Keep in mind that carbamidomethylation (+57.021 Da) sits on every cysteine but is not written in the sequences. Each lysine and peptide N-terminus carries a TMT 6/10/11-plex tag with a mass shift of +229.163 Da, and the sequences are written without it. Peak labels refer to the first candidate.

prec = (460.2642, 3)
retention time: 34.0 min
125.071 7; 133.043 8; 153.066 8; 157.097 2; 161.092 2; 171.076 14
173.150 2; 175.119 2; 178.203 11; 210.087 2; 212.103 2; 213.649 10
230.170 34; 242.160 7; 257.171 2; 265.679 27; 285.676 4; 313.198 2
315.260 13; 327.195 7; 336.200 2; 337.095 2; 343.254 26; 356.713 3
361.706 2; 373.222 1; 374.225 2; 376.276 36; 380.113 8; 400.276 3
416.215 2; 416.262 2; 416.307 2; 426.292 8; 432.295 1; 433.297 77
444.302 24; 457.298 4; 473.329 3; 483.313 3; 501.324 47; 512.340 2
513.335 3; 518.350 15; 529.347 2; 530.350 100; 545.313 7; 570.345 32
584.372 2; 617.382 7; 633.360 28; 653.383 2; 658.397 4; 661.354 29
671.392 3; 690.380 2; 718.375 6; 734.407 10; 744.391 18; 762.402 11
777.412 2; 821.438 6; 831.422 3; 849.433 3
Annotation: 376.28 = y1 +K, 433.30 = y2 +G, 530.35 = y3 +P, 265.68 = y3²⁺, 617.38 = y4 +S, 343.25 = b1 +I, 444.30 = b2 +T, 501.32 = b3 +G, 661.35 = b4 +C, 762.40 = b5 +T, 849.43 = b6 +S, 512.34 = y3-H2O, 426.29 = b2-H2O, 483.31 = b3-H2O, 744.39 = b5-H2O, 831.42 = b6-H2O, 315.26 = a1, 416.31 = a2, 473.33 = a3, 633.36 = a4, 734.41 = a5, 821.44 = a6, 133.04 = imm. C(cam), 230.17 = cleaved tag
Putative peptide: ITGCTSPGK (firm)
Calculated monoisotopic mass: 1377.7692 Da
Cleavages seen: 8 of 8
From protein: T-complex protein 1 subunit delta (Cct4, P80315)

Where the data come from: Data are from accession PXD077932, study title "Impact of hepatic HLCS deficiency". Sample organism: Mus musculus. Conditions of this sample: run type: fraction series; material: liver; genotype: Hlcs floxed; time: 24 h fasted; tmt mix: eGFP-injected control and iCre-injected Hlcs liver knockout; fraction: 7. Protein digestion was performed with trypsin. Which instrument and fragmentation? Orbitrap Fusion Lumos and HCD.